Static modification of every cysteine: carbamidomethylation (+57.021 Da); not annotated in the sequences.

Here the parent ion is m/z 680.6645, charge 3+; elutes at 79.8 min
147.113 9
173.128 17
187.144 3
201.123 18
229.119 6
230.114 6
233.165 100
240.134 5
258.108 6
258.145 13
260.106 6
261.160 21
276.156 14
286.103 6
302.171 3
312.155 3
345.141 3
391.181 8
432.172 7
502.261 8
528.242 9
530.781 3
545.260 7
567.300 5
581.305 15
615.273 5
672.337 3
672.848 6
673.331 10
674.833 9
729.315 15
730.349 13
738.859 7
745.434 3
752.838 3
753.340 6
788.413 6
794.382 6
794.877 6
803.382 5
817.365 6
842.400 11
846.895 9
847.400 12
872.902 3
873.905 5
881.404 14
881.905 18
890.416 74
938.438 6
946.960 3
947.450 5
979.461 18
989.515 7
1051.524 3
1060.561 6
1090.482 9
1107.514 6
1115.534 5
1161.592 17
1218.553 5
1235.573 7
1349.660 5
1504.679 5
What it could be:
1) FISSEQLQQHLNSHDEK	0.99
Mods: none
Elemental formula: C87H134N26O31
Bond coverage: 16 of 16
Neutral mass: 2038.972 Da
Residues the ladder does not order: none
Ions assigned: 233.165 = a2; 890.416 = y15++; 261.160 = b2; 881.905 = y15-NH3++; 201.123 = int(IS); 979.461 = y8; 173.128 = int(IS-CO); 729.315 = y6; 276.156 = y2; 881.404 = y15-H2O++; 258.145 = y2-H2O; 730.349 = y12-NH3++; 847.400 = y14++ M+1; 842.400 = y7; 846.895 = y14++; 528.242 = y4; 674.833 = y11++; 147.113 = y1; 1090.482 = y9-NH3; 391.181 = y3; 545.260 = y9-H2O++; 738.859 = y12++; 1235.573 = y10; 432.172 = int(SSEQ); 794.877 = y13-NH3++; 258.108 = int(EQ); 938.438 = b16-H2O++; 1107.514 = y9; 230.114 = int(EQ-CO); 794.382 = y13-H2O++; 1218.553 = y10-NH3; 803.382 = y13++; 873.905 = b15-H2O++; 615.273 = y5; 947.450 = b16++; 345.141 = int(SEQ); 946.960 = y16++

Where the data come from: The sample material stems from Homo sapiens. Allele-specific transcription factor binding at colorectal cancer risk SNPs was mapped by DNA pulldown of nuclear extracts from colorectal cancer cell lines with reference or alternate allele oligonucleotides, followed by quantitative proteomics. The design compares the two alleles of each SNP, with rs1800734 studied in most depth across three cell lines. The digestion used trypsin. Spectra were acquired by HCD fragmentation.